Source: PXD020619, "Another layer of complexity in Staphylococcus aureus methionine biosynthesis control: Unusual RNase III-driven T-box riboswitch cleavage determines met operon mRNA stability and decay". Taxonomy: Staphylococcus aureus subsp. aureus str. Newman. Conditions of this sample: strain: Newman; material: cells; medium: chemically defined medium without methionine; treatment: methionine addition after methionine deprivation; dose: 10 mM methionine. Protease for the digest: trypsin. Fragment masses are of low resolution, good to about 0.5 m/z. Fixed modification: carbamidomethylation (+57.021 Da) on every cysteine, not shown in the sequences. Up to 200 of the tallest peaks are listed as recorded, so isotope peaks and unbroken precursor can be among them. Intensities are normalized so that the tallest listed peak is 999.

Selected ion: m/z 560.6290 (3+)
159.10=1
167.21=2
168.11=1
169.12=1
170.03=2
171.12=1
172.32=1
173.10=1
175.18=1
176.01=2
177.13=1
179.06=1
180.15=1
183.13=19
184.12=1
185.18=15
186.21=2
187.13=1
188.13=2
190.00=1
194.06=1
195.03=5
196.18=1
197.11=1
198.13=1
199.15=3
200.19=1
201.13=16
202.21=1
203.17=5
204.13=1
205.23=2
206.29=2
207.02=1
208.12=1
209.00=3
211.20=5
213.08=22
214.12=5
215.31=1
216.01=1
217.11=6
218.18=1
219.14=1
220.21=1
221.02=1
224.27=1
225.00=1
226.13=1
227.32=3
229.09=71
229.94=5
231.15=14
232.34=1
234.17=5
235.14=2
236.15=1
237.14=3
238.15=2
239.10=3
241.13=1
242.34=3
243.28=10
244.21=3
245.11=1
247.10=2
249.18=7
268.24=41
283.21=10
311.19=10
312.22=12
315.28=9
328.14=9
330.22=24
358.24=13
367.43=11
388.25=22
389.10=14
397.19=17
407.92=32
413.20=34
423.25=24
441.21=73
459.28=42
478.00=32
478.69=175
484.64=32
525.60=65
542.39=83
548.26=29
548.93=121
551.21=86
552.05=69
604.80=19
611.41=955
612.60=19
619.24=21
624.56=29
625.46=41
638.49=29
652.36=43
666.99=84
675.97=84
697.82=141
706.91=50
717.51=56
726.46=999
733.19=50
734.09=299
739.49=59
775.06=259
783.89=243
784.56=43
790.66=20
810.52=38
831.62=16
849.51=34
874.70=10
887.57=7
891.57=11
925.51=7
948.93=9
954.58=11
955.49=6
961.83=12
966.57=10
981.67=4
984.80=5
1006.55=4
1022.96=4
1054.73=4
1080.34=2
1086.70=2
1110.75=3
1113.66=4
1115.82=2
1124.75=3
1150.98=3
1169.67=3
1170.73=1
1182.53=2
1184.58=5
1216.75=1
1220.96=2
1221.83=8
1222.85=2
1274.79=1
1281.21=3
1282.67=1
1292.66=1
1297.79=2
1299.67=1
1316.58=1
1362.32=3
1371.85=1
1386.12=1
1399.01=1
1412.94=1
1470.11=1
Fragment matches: b2 (229.09), y2 (268.24), b3 (330.22), y7²⁺ (388.25), y11³⁺ (407.92), b4-H2O (441.21), b4 (459.28), y13-H2O³⁺ (478.69), y13³⁺ (484.64), y11²⁺ (611.41), y6 (638.49), y12-H2O²⁺ (666.99), y12²⁺ (675.97), b13-H2O²⁺ (697.82), b13²⁺ (706.91), y13-H2O²⁺ (717.51), y13²⁺ (726.46), y14-H2O²⁺ (775.06), y14²⁺ (783.89)
Matches:
  IDTEPYSVHLAGELK[Label:13C(6)15N(2)]	confident
PTMs: a heavy SILAC label on K15
Theoretical neutral mass: 1678.8658 Da
Precursor mass error: -0.3 ppm
Intensity explained: 66%
Neutral mass: 1678.865 Da
Residues whose order the peaks leave open: P5-V8, L10-E13, L14-K15